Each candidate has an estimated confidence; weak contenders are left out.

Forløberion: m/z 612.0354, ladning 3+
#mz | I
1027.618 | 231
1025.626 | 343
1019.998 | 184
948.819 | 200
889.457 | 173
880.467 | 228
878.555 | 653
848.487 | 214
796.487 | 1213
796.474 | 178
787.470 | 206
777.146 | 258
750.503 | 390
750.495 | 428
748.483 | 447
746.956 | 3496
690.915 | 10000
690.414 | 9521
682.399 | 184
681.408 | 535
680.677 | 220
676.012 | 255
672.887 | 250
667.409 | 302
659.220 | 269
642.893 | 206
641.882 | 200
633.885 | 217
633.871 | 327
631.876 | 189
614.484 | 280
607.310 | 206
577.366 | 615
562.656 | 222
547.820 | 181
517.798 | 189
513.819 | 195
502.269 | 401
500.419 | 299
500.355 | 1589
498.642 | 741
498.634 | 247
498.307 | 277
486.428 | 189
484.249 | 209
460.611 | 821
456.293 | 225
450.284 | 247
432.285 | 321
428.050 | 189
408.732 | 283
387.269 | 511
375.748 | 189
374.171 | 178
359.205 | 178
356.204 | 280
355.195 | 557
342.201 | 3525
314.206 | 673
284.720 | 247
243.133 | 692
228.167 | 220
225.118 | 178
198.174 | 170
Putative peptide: (+42.01)-SLVIPEKFQHILRVL - very high, 99%
Elemental formula: C87H144N22O21; Theoretical neutral mass: 1833.0876 Da; Mass error: -1.8 ppm; Share of listed intensity explained: 76%; Bond coverage: 10 of 14; Neutral mass: 1833.084 Da; Order not fixed by the main ion series: S1-L2, H10-I11, R13-L15
Annotation: {"387.269": "y3", "500.355": "y4", "750.495": "y6", "375.748": "y6^2", "878.555": "y7", "1025.626": "y8", "577.366": "y9^2", "641.882": "y10^2", "690.414": "y11^2", "746.956": "y12^2", "498.307": "y12^3", "796.487": "y13^2", "243.133": "b2", "342.201": "b3", "681.408": "y11-H2O^2", "787.470": "y13-H2O^2", "314.206": "a3", "355.195": "PEK internal", "502.269": "PEKF internal", "690.915": "y11^2 isotope"}

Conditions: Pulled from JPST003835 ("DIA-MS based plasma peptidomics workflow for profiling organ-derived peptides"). Source species: Mus musculus. Measurement was carried out with no protease digestion. The instrument was timsTOF HT.